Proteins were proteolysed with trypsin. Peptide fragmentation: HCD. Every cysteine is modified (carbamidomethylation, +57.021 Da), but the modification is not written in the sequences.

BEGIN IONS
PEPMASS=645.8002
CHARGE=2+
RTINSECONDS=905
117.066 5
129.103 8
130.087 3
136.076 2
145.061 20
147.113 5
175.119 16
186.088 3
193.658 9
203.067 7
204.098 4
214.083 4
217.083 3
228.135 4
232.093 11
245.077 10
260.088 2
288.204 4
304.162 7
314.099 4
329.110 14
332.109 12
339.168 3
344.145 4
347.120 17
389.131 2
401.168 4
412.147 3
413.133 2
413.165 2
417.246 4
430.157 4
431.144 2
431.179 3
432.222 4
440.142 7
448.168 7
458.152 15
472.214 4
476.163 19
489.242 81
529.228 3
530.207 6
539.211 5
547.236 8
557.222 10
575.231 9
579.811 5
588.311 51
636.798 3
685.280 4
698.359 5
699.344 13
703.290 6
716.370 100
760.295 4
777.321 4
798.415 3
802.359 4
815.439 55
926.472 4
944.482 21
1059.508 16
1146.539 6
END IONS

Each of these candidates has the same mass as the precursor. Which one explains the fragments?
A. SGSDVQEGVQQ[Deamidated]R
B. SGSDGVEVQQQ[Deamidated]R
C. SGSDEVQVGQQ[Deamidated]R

The answer is C. Counting the matched b and y ions gives 11 for A, 9 for B and 17 for C.

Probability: 98%
Fragment ions: 117.066 = a2, 145.061 = b2, 175.119 = y1, 186.088 = internal GQ, 203.067 = internal SD, 204.098 = a3, 214.083 = b3-H2O, 217.083 = internal DE-CO, 228.135 = internal VQ, 232.093 = b3, 245.077 = internal DE, 260.088 = internal GSD, 304.162 = y2, 314.099 = internal SDE-H2O, 329.110 = b4-H2O, 332.109 = internal SDE, 344.145 = internal DEV, 347.120 = b4, 389.131 = internal GSDE, 431.179 = internal SDEV, 432.222 = y3, 448.168 = a5, 458.152 = b5-H2O, 472.214 = y4-NH3, 476.163 = b5, 489.242 = y4, 547.236 = a6, 557.222 = b6-H2O, 575.231 = b6, 588.311 = y5, 636.798 = precursor-H2O^2+, 685.280 = b7-H2O, 699.344 = y6-NH3, 703.290 = b7, 716.370 = y6, 798.415 = y7-NH3, 802.359 = b8, 815.439 = y7, 926.472 = y8-H2O, 944.482 = y8, 1059.508 = y9, 1146.539 = y10